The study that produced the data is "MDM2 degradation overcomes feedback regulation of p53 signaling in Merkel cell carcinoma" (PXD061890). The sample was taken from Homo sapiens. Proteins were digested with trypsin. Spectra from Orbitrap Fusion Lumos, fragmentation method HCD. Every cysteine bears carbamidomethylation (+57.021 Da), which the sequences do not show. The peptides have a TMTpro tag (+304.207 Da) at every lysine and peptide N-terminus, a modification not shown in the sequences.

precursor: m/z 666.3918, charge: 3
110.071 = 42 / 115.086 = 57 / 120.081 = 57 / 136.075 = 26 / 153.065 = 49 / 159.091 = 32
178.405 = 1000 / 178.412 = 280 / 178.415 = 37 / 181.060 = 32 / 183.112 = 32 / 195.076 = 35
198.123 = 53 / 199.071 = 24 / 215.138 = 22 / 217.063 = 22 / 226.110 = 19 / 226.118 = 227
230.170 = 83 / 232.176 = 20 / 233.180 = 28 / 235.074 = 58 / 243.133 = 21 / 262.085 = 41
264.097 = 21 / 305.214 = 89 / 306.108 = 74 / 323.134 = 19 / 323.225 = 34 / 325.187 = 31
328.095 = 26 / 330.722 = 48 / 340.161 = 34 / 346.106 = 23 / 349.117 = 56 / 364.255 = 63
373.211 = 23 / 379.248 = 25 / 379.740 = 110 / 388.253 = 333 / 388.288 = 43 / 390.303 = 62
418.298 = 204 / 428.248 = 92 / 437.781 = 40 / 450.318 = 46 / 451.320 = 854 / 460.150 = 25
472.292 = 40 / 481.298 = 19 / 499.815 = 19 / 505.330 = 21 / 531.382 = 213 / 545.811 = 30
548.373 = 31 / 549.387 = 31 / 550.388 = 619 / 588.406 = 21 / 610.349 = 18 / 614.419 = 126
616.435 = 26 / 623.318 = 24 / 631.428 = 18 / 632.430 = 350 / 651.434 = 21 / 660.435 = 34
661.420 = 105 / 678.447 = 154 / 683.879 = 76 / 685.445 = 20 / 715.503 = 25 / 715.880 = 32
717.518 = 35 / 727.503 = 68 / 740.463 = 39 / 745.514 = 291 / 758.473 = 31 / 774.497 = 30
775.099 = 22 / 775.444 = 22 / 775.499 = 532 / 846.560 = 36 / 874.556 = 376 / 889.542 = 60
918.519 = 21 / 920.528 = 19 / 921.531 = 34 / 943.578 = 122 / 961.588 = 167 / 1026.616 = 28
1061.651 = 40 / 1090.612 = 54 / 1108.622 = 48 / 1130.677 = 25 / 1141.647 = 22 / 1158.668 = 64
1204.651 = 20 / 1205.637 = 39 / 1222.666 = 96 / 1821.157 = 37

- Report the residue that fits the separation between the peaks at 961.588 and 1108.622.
  Observed difference: 147.034. Matching residue: methionine (M) with oxidation. Residue mass: 147.035.

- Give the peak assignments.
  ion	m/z
y1+ +K	451.320
y2+ +V	550.388
y3+ +Q	678.447
y4+ +P	775.499
y4++	388.253
y5+ +N	889.542
b1+ +I	418.298
b2+ +L	531.382
b3+ +T	632.430
b4+ +L	745.514
b5+ +E	874.556
b6+ +S	961.588
b7+ +M(+15.99)	1108.622
b8+ +N	1222.666
y3-H2O+	660.435
y3-NH3+	661.420
y4-NH3+	758.473
y4-NH3++	379.740
b3-H2O+	614.419
b4-H2O+	727.503
b6-H2O+	943.578
b7-H2O+	1090.612
b8-CH4SO+	1158.668
b8-H2O+	1204.651
b8-NH3+	1205.637
a1+	390.303
a4+	717.518
a5+	846.560
int. PQ-CO	198.123
int. LT	215.138
int. SM(+15.99)-H2O	217.063
int. PQ	226.118
int. SM(+15.99)	235.074
int. LE	243.133
int. M(+15.99)N	262.085
int. PQV	325.187
int. NPQ	340.161
int. SM(+15.99)N	349.117
tag ion	305.214

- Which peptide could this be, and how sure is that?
  ILTLESM(+15.99)NPQVK - very high

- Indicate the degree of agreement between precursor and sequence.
  The m/z calculates to 666.3914, so the error is +0.6 ppm.

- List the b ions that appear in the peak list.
  b1, b2, b3, b4, b5, b6, b7 and b8.

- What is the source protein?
  Alanine aminotransferase 2 (GPT2, Q8TD30), residues 47 to 58.

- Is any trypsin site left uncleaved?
  No, none.